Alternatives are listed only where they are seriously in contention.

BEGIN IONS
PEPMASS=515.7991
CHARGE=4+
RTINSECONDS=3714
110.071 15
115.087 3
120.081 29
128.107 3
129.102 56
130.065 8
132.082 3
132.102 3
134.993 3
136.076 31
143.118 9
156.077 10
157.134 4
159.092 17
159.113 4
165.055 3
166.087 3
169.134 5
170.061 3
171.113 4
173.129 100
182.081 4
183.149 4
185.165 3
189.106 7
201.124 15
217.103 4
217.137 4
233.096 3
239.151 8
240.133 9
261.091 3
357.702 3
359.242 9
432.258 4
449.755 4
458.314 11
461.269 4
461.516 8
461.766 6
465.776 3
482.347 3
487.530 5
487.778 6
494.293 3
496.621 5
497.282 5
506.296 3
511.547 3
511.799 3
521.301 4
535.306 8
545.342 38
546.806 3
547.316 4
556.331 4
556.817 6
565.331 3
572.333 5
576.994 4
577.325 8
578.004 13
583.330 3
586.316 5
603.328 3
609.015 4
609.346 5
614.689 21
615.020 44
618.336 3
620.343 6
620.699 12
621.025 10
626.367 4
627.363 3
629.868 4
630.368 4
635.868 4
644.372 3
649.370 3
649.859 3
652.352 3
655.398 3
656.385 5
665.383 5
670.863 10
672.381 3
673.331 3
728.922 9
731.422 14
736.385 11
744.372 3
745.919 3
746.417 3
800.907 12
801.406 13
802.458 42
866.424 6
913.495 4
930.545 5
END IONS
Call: SIQKFGERALKAWSVARL (firm)
Calculated mass: 2059.1691 Da | Mass error: -0.9 ppm | Explained intensity: 43% | Bond coverage: 11 of 17 | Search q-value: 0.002 | Protein match: Albumin (ALB, P02769) | Protein's organism: Bos taurus | Stretches of unproven order: S1-I2, G6-L10, A16-R17
Ions assigned:
120.08: imm F
132.10: y1
143.12: int. VA-CO
159.09: imm W
171.11: int. VA
173.13: a2
201.12: b2
357.70: y6-NH3++
359.24: y3
458.31: y4
465.78: y8++
511.55: p-NH3++++
511.80: p-NH3++++ M+1
535.31: y14+++
545.34: y5
556.82: b10-H2O++
578.00: y15+++
620.70: y16+++
629.87: b11++
630.37: b11++ M+1
656.39: b12-H2O++
665.38: b12++
728.92: y13++
731.42: y6
802.46: y7
930.55: y8

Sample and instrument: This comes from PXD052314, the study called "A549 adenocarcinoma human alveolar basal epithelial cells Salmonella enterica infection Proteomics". Organisms in this study: Escherichia coli and Homo sapiens. Recorded for this sample: strain: A549; material: cells. Data were acquired on peptides that had not been treated with a protease. Instrument: Orbitrap Exploris 480, HCD.